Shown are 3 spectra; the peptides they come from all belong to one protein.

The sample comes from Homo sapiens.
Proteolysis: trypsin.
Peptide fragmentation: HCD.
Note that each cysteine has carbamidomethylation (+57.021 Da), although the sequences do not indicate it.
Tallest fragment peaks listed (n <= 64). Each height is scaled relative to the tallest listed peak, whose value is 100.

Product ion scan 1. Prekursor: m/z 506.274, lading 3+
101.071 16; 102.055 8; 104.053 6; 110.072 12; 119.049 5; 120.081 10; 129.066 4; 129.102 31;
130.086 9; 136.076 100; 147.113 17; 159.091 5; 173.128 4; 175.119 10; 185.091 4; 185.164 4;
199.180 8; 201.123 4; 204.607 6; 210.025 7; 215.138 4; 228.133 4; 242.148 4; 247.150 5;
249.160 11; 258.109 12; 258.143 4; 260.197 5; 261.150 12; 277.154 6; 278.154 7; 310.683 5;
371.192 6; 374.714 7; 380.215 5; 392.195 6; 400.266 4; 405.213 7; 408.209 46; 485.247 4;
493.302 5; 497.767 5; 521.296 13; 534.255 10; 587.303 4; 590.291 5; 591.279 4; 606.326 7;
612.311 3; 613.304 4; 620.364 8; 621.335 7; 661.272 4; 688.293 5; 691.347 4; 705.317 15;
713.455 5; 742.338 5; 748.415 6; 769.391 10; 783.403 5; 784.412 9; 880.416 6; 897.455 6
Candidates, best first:
#1 RNHIVQYTLNMK - 0.99
Identified fragments: 101.071 -> immonium Q | 104.053 -> immonium M | 110.072 -> immonium H | 129.102 -> y1-H2O | 130.086 -> y1-NH3 | 136.076 -> immonium Y | 147.113 -> y1 | 204.607 -> b3 2+ | 215.138 -> int TL | 228.133 -> int VQ | 261.150 -> b4 2+ | 278.154 -> y2 | 310.683 -> b5 2+ | 374.714 -> b6 2+ | 380.215 -> a3 | 392.195 -> y3 | 408.209 -> b3 | 493.302 -> a4 | 497.767 -> b8-H2O 2+ | 521.296 -> b4 | 606.326 -> y5 | 620.364 -> b5 | 748.415 -> b6 | 769.391 -> y6 | 880.416 -> y7-NH3 | 897.455 -> y7

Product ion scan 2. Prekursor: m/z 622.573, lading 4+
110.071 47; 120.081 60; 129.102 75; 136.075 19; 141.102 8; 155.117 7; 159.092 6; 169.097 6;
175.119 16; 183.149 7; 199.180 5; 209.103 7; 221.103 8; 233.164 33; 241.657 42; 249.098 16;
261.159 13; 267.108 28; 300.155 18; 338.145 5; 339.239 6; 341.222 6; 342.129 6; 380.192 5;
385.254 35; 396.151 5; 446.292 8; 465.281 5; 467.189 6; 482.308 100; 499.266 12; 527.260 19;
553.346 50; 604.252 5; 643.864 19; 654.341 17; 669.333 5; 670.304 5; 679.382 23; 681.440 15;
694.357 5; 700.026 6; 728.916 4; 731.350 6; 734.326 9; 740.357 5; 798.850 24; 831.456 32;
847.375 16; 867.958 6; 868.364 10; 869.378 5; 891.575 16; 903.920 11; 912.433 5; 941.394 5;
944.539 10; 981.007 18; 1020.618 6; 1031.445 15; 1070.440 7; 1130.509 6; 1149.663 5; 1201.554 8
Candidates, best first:
#1 FLEHPEDYVAHEEPLKAPPLR - 0.99
Identified fragments: 110.071 -> immonium H | 120.081 -> immonium F | 136.075 -> immonium Y | 141.102 -> int AP-CO | 169.097 -> int AP | 175.119 -> y1 | 209.103 -> int AH | 233.164 -> a2 | 241.657 -> y4 2+ | 249.098 -> int EH-H2O | 261.159 -> b2 | 267.108 -> int EH | 338.145 -> int AHE | 339.239 -> int PLK | 341.222 -> y6 2+ | 342.129 -> int PED | 380.192 -> int LEH | 385.254 -> y3 | 396.151 -> int HEE | 446.292 -> y8 2+ | 465.281 -> y4-NH3 | 467.189 -> int AHEE | 482.308 -> y4 | 499.266 -> a4 | 527.260 -> b4 | 553.346 -> y5 | 643.864 -> y11 2+ | 654.341 -> y17 3+ | 679.382 -> y12 2+ | 681.440 -> y6 | 700.026 -> y18 3+ | 728.916 -> y13 2+ | 734.326 -> b12 2+ | 798.850 -> b13 2+ | 847.375 -> b14 2+ | 867.958 -> y15 2+ | 891.575 -> y8 | 903.920 -> b15 2+ | 981.007 -> y17 2+ | 1020.618 -> y9 | 1031.445 -> b8 | 1130.509 -> b9 | 1149.663 -> y10 | 1201.554 -> b10

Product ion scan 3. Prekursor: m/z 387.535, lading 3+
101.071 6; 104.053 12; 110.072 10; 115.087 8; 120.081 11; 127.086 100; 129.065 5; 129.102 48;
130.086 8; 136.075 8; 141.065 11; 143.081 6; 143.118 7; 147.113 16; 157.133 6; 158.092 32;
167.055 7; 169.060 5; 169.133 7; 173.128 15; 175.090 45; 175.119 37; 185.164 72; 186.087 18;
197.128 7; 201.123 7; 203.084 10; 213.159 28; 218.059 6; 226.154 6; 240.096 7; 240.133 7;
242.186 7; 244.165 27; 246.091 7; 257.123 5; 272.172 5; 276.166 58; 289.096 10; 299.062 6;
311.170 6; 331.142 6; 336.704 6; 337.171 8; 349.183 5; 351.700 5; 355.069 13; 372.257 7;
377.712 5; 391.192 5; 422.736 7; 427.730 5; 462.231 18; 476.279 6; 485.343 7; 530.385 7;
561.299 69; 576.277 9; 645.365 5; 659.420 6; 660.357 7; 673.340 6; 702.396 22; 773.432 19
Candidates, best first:
#1 AMNAAGCLKPK - 0.99
Identified fragments: 104.053 -> immonium M | 129.102 -> y1-H2O | 130.086 -> y1-NH3 | 147.113 -> y1 | 175.090 -> a2 | 203.084 -> b2 | 226.154 -> y2-H2O | 244.165 -> y2 | 351.700 -> y6 2+ | 372.257 -> y3 | 422.736 -> y8 2+ | 485.343 -> y4 | 645.365 -> y5 | 702.396 -> y6 | 773.432 -> y7

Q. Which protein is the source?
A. Adenylate kinase 9 (AK9, Q5TCS8).